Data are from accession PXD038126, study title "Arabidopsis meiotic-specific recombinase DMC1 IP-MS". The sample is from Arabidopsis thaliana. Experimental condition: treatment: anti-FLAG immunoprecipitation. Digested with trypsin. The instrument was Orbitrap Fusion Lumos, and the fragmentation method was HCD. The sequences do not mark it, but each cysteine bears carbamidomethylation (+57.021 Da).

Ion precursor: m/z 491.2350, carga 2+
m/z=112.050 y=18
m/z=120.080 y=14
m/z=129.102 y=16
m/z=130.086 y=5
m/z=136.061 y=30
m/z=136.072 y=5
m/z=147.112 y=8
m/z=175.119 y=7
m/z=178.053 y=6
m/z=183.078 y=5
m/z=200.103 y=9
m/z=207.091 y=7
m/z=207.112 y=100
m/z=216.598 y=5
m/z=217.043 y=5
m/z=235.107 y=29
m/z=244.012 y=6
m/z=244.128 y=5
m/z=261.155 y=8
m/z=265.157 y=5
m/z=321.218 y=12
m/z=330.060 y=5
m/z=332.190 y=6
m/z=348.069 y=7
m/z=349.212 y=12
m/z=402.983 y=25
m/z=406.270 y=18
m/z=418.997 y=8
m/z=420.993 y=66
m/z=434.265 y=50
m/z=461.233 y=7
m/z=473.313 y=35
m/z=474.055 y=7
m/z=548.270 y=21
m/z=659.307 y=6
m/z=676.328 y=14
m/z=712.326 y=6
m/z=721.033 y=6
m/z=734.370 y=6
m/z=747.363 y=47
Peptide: SFAQSEANK - confident
Calculated monoisotopic mass: 980.4563 Da
Mass error: -0.9 ppm
Cleavages seen: 7 of 8
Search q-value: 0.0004
Measured neutral mass: 980.455 Da
Residues whose order the peaks leave open: S1-F2
Peak labels:
m/z=112.050 y=18 id=unknown
m/z=120.080 y=14 id=imm. F
m/z=129.102 y=16 id=y1-H2O
m/z=130.086 y=5 id=y1-NH3
m/z=136.061 y=30 id=unknown
m/z=136.072 y=5 id=unknown
m/z=147.112 y=8 id=y1
m/z=175.119 y=7 id=unknown
m/z=178.053 y=6 id=unknown
m/z=183.078 y=5 id=unknown
m/z=200.103 y=9 id=int(AQ)
m/z=207.091 y=7 id=unknown
m/z=207.112 y=100 id=a2
m/z=216.598 y=5 id=unknown
m/z=217.043 y=5 id=unknown
m/z=235.107 y=29 id=b2
m/z=244.012 y=6 id=unknown
m/z=244.128 y=5 id=y2-NH3
m/z=261.155 y=8 id=y2
m/z=265.157 y=5 id=unknown
m/z=321.218 y=12 id=unknown
m/z=330.060 y=5 id=unknown
m/z=332.190 y=6 id=y3
m/z=348.069 y=7 id=unknown
m/z=349.212 y=12 id=unknown
m/z=402.983 y=25 id=unknown
m/z=406.270 y=18 id=unknown
m/z=418.997 y=8 id=unknown
m/z=420.993 y=66 id=unknown
m/z=434.265 y=50 id=unknown
m/z=461.233 y=7 id=y4
m/z=473.313 y=35 id=unknown
m/z=474.055 y=7 id=unknown
m/z=548.270 y=21 id=y5
m/z=659.307 y=6 id=y6-NH3
m/z=676.328 y=14 id=y6
m/z=712.326 y=6 id=unknown
m/z=721.033 y=6 id=unknown
m/z=734.370 y=6 id=unknown
m/z=747.363 y=47 id=y7